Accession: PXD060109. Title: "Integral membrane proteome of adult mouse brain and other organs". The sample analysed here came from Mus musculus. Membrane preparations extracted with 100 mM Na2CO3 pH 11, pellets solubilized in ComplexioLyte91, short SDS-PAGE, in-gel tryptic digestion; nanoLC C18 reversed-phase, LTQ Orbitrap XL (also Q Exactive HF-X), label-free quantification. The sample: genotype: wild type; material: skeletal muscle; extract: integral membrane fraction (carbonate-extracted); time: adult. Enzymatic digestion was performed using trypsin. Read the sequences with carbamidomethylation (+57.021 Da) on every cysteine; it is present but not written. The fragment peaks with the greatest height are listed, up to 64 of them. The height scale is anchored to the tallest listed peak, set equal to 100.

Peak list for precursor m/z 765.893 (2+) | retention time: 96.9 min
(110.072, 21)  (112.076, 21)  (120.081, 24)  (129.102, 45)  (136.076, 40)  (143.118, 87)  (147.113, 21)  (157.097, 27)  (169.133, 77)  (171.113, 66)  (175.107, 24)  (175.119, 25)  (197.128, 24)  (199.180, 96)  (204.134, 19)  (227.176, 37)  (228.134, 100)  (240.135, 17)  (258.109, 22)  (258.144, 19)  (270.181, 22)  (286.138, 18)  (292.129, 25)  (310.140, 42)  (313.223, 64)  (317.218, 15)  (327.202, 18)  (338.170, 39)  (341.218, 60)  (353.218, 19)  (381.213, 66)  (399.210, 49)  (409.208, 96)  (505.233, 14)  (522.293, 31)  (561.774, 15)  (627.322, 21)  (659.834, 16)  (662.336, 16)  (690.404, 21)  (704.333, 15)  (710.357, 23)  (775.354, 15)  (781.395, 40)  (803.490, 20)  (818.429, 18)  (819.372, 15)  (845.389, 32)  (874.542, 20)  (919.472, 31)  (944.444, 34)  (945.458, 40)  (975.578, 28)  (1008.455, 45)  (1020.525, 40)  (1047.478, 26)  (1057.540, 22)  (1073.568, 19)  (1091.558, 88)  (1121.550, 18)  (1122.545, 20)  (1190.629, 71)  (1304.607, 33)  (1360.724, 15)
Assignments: [(175.107, "y1+"), (338.170, "y2+"), (704.333, "y5+"), (819.372, "y6+"), (1047.478, "y8+"), (1304.607, "y11+"), (227.176, "b2+"), (157.097, "y1-H2O+"), (353.218, "b4-H2O+"), (199.180, "a2+"), (110.072, "immonium H"), (136.076, "immonium Y")]
First choice: LLGSIDIDHTQYK[+27.9949] 35%
Neutral mass: 1529.771 Da